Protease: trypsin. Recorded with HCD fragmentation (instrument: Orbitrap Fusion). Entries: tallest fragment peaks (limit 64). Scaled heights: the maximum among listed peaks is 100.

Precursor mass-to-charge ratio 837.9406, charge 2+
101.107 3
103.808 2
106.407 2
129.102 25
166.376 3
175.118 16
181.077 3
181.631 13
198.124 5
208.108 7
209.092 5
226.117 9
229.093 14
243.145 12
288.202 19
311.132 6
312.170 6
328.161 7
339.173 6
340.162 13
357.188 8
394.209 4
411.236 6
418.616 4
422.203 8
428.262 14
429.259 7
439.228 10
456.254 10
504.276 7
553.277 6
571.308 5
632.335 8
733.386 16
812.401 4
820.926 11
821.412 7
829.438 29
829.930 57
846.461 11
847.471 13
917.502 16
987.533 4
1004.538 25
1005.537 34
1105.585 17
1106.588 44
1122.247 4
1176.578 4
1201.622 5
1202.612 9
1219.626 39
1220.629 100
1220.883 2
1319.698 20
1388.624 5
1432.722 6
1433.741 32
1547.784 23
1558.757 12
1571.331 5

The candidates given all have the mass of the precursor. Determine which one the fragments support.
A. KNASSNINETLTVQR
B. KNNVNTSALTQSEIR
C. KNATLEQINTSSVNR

Candidate B. Matching b and y ions: 4 for A, 14 for B and 3 for C.

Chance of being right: 0.99
Annotation:
175.118	y1
288.202	y2
504.276	y4
632.335	y5
733.386	y6
846.461	y7
917.502	y8
1004.538	y9
1105.585	y10
1219.626	y11
1432.722	y13
243.145	b2
357.188	b3
456.254	b4
1201.622	y11-18
226.117	b2-17
339.173	b3-18
340.162	b3-17
439.228	b4-17
553.277	b5-17
101.107	a1
428.262	a4
328.161	internal NNV